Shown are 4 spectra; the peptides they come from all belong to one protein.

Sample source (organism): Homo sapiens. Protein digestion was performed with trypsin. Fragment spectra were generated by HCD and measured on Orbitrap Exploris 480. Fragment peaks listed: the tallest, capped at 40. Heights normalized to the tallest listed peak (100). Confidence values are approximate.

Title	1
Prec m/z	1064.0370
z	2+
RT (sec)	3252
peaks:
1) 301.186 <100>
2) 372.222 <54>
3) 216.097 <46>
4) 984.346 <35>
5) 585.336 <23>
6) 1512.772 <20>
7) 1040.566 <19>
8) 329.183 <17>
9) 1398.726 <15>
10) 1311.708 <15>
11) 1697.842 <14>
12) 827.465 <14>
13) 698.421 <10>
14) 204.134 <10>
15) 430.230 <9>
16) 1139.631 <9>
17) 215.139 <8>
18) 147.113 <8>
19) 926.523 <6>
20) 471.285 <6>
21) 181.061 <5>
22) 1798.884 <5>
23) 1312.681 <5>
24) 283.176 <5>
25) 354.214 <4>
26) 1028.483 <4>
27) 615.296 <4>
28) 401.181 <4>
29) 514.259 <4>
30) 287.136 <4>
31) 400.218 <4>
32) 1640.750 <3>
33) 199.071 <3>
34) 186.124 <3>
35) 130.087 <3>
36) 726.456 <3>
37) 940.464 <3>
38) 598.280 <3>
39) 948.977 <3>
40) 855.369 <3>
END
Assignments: 147.113 [y1], 204.134 [y2], 301.186 [y3], 372.222 [y4], 471.285 [y5], 585.336 [y6], 698.421 [y7], 827.465 [y8], 926.523 [y9], 1040.566 [y10], 1139.631 [y11], 1311.708 [y13], 1398.726 [y14], 1512.772 [y15], 1697.842 [y17], 1798.884 [y18], 216.097 [b2], 329.183 [b3], 430.230 [b4], 130.087 [y1-NH3], 186.124 [y2-H2O], 283.176 [y3-H2O], 354.214 [y4-H2O], 199.071 [b2-NH3], 598.280 [b6-NH3], 215.139 [internal LT], 287.136 [internal TGQ], 400.218 [internal QLTG]
Candidates, best first: {"SQLTGQNSGDVNVEINVAPGK": "99%"}

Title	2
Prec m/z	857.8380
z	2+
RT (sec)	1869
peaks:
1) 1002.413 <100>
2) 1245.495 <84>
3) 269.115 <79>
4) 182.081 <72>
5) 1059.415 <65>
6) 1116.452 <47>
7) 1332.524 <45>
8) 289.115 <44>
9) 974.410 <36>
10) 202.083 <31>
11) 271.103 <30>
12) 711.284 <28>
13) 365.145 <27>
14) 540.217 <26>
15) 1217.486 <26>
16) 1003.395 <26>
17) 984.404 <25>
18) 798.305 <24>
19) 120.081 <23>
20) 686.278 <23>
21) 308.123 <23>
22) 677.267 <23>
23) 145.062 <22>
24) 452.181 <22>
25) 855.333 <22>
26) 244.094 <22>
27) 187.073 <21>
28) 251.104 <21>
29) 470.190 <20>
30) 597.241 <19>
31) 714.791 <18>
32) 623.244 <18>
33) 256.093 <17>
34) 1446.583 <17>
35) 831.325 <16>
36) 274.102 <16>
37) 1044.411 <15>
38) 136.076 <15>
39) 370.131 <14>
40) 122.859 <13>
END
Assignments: 182.081 [y1], 269.115 [y2], 470.190 [y5], 202.083 [b3], 540.217 [b7], 597.241 [b8], 711.284 [b10], 798.305 [b11], 855.333 [b12], 1002.413 [b13], 1059.415 [b14], 1116.452 [b15], 1245.495 [b16], 623.244 [b16 2+], 1332.524 [b17], 1446.583 [b19], 251.104 [y2-H2O], 308.123 [y3-H2O], 365.145 [y4-H2O], 452.181 [y5-H2O], 984.404 [b13-H2O], 686.278 [b18-H2O 2+], 714.791 [b19-H2O 2+], 974.410 [a13], 145.062 [internal GS], 187.073 [internal GE], 244.094 [internal GGE], 256.093 [internal GES-H2O], 274.102 [internal GES], 289.115 [internal SGGS], 120.081 [imm. F], 136.076 [imm. Y]
Candidates, best first: {"GGSGGSHGGGSGFGGESGGSY": "99%"}

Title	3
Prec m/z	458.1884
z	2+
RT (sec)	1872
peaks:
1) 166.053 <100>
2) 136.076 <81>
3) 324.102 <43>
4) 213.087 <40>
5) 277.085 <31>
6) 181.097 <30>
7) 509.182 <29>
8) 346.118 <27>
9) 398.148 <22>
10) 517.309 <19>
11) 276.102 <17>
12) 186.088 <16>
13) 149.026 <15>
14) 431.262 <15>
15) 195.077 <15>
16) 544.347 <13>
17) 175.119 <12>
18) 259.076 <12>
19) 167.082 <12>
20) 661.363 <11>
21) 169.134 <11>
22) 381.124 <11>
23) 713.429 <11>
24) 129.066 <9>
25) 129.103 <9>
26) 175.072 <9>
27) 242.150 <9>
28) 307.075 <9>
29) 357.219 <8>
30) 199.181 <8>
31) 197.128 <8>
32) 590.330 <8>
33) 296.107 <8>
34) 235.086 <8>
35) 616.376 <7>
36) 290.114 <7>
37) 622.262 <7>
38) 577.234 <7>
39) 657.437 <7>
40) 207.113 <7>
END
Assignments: 166.053 [y1], 324.102 [b2], 381.124 [b3], 509.182 [b4], 622.262 [b5], 276.102 [y2-H2O], 277.085 [y2-NH3], 296.107 [a2], 186.088 [internal GQ], 242.150 [internal QL], 346.118 [internal C[Carbamidomethyl]GQ], 136.076 [imm. Y]
Candidates, best first: {"YC[Carbamidomethyl]GQLQM[Oxidation]": "99%"}

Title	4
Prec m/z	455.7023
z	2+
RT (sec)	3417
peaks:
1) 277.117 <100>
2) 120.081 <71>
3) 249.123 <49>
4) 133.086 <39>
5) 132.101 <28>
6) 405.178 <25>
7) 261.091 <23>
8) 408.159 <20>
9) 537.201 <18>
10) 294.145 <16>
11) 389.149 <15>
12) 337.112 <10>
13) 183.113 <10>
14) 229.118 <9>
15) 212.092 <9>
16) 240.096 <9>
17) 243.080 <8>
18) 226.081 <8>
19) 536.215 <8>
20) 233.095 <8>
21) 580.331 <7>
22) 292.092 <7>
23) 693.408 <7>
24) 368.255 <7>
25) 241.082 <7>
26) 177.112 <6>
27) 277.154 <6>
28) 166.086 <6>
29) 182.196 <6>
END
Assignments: 132.101 [y1], 277.117 [b2], 408.159 [b3], 537.201 [b4], 229.118 [y2-NH3], 249.123 [a2], 233.095 [internal EM-CO], 243.080 [internal EM-H2O], 261.091 [internal EM], 389.149 [internal MEQ], 120.081 [imm. F]
Candidates, best first: {"FEMEQNL": "90%"}

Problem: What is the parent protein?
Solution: Keratin, type I cytoskeletal 9 (KRT9, P35527).

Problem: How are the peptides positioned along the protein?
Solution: FEMEQNL (243-249), SQLTGQNSGDVNVEINVAPGK (297-317), YCGQLQM (405-411), GGSGGSHGGGSGFGGESGGSY (580-600).

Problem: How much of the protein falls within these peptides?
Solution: covered=56; length=623 residues; coverage=9%